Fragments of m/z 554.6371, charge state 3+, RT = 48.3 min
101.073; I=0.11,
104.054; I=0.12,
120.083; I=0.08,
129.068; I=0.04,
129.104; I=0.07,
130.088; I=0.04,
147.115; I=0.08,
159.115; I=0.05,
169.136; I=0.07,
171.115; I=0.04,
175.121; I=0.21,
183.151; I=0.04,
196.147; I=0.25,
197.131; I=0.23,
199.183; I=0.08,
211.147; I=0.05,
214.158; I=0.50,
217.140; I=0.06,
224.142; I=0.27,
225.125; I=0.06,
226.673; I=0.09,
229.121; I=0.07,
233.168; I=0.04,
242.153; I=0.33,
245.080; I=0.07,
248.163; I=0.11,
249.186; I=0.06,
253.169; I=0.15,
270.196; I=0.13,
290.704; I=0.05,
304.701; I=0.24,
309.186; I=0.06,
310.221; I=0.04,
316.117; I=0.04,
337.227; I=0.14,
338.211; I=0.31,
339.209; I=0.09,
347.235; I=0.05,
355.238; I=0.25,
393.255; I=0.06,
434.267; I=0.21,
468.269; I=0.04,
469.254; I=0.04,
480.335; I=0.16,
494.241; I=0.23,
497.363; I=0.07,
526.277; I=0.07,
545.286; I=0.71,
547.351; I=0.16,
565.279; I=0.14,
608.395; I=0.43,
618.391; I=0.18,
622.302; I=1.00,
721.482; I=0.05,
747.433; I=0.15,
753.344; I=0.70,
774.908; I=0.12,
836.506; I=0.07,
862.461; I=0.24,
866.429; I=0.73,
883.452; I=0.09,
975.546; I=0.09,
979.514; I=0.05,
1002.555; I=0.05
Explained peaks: none made
Likeliest peptide: unidentified
Measured neutral mass: 1660.889 Da

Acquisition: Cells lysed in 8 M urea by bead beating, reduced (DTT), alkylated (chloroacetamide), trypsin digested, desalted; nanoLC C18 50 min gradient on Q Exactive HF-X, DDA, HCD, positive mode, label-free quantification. Sample conditions: material: bacterial cells; medium: meat simulation medium; time: exponential growth phase. Digestion protease: trypsin. For these measurements the instrument was Q Exactive HF-X and fragmentation was done by HCD.